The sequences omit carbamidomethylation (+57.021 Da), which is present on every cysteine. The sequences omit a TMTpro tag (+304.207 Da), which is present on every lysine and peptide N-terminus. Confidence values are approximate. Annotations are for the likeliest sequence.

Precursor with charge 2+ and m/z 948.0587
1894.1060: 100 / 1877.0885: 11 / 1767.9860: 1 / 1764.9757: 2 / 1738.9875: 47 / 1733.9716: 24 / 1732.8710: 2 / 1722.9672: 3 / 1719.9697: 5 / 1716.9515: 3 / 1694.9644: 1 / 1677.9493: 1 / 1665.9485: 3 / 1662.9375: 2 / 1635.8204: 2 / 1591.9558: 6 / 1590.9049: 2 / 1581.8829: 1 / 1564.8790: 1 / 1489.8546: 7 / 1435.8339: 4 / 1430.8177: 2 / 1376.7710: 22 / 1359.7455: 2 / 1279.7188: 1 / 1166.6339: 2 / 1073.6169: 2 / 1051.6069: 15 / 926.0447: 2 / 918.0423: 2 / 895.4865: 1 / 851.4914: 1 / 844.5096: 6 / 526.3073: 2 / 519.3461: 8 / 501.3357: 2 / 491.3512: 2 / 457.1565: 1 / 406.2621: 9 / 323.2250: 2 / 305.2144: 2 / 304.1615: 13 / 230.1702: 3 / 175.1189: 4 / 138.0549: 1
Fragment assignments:
175.1189 y1
304.1615 y2
851.4914 y4
1051.6069 y6
526.3073 y6^2+
1166.6339 y7
1279.7188 y8
1376.7710 y9
1489.8546 y10
406.2621 b1
519.3461 b2
844.5096 b5
1591.9558 b9
1359.7455 y9-NH3
501.3357 b2-H2O
491.3512 a2
305.2144 tag ion
Ranked matches:
* TLPLDTVKDER: confident
Molecular formula: C71[13C]14H145N17[15N]4O26; Error: +0.4 ppm; Explained intensity: 31%; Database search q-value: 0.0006; Protein match: Microtubule-associated protein 2 (Map2, P15146); Species: Rattus norvegicus; Measured neutral mass: 1894.103 Da; Stretches of unproven order: T6-V7, K8-D9

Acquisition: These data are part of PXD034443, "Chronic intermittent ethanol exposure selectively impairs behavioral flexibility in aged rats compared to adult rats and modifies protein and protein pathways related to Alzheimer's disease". Sample species: Rattus norvegicus. Sample conditions: material: hippocampus; time: young adult (8 weeks old at start); tmt mix: ethanol gavage and water gavage rats; fraction: 4. Digestion protease: trypsin. The instrument used was Q Exactive HF.